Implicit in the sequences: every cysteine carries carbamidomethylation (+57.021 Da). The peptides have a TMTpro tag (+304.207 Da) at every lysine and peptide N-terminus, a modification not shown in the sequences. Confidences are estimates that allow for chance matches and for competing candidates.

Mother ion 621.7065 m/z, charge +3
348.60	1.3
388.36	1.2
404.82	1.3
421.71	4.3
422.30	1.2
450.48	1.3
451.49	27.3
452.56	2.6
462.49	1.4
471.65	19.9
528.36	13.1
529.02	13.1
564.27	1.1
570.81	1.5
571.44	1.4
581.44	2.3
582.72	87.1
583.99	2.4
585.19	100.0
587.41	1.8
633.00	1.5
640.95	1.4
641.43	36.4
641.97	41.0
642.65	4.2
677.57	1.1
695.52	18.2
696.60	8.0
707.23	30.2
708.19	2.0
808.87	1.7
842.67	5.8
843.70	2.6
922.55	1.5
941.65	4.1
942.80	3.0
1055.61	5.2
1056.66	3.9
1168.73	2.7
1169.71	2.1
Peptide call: YLNFVNLIMK
How sure: high, 99%
Modified residues: only the fixed ones | Calculated monoisotopic mass: 1862.0985 Da | Error: -0.4 ppm | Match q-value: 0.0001 | Protein: Rod cGMP-specific 3',5'-cyclic phosphodiesterase subunit alpha (Pde6a, P27664) | Protein positions: 214-223 | Taxon: Mus musculus
Ion assignments: y7²⁺ or b7²⁺ 585.19; b8²⁺ 641.43; b9²⁺ 707.23; y1 451.49; b5²⁺ 471.65; y3 or b3 695.52; b6²⁺ 528.36; b4 842.67; b6 1055.61; b5 941.65; b6 13C 1056.66; b5 13C 942.80; y1 13C 452.56; b4 13C 843.70; b2 581.44

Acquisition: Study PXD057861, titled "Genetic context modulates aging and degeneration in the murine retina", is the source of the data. Sample from Mus musculus. Cleaved with trypsin. Precursors were fragmented using CID; instrument: Orbitrap Eclipse. The fragment scans are low resolution (about ±0.5 m/z).